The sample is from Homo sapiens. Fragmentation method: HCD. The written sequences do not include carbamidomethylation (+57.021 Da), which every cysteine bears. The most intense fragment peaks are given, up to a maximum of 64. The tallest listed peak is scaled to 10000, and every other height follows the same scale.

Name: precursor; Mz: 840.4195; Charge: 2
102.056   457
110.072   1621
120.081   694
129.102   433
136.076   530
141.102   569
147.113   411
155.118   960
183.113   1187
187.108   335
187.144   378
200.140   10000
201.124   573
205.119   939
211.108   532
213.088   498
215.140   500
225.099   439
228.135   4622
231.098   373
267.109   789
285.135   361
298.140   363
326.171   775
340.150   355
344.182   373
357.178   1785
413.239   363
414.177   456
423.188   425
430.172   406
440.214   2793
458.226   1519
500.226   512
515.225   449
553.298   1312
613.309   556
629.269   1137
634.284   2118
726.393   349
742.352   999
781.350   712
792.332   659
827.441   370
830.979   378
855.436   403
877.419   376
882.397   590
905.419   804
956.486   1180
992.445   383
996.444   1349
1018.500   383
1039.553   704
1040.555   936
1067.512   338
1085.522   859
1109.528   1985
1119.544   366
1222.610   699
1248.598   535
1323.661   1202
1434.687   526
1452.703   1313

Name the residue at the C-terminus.
Residue: valine (V).

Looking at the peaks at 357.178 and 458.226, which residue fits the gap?
gap=101.048; residue=threonine (T); residue mass=101.048

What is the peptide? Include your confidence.
NIETIINTFHQ[Deamidated]YSV
Match confidence: 99%
Alternatives: -

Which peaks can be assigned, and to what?
immonium E at 102.06; immonium H at 110.07; immonium F at 120.08; immonium Y at 136.08; y2-H2O at 187.11; internal TI-CO at 187.14; a2 at 200.14; y2 at 205.12; b2-NH3 at 211.11; internal ET-H2O at 213.09; internal TI at 215.14; b2 at 228.14; internal ET at 231.10; internal HQ[Deamidated] at 267.11; internal FH at 285.14; internal IET-H2O at 326.17; b3-NH3 at 340.15; internal IET at 344.18; b3 at 357.18; internal FHQ[Deamidated] at 414.18; internal HQ[Deamidated]Y at 430.17; b4-H2O at 440.21; b4 at 458.23; internal NTFH at 500.23; internal TFHQ[Deamidated] at 515.23; b5-H2O at 553.30; y5 at 634.28; y6 at 781.35; y7 at 882.40; y8 at 996.44; y9 at 1109.53; y10 at 1222.61; y11 at 1323.66; y12-H2O at 1434.69; y12 at 1452.70